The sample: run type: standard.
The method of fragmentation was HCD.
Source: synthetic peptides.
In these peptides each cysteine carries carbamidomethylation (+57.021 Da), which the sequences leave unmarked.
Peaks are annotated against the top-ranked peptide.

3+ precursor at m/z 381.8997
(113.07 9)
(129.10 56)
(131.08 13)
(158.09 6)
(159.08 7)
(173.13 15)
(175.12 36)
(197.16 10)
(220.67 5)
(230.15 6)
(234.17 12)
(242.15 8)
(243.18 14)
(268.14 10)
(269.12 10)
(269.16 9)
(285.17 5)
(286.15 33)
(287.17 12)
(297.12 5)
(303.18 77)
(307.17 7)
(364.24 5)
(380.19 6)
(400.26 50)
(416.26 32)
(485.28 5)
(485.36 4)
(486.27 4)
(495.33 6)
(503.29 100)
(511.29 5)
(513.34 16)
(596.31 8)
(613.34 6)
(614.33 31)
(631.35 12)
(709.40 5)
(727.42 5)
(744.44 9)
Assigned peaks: 131.08 = a2; 158.09 = y1-NH3; 159.08 = b2; 175.12 = y1; 230.15 = internal TK; 242.15 = internal LQ; 269.16 = b3-H2O; 285.17 = y2-H2O; 286.15 = y2-NH3; 287.17 = b3; 303.18 = y2; 307.17 = y5-H2O^2+; 400.26 = b4; 416.26 = y3; 486.27 = y4-NH3; 495.33 = b5-H2O; 503.29 = y4; 513.34 = b5; 613.34 = y5-H2O; 614.33 = y5-NH3; 631.35 = y5; 727.42 = y6-NH3; 744.44 = y6
Candidate: GTKILQSIQR
Probability correct: 0.99
Calculated monoisotopic mass: 1142.6772 Da
Share of listed intensity explained: 72%
Backbone bonds with an ion: 8 of 9
Observed mass: 1142.677 Da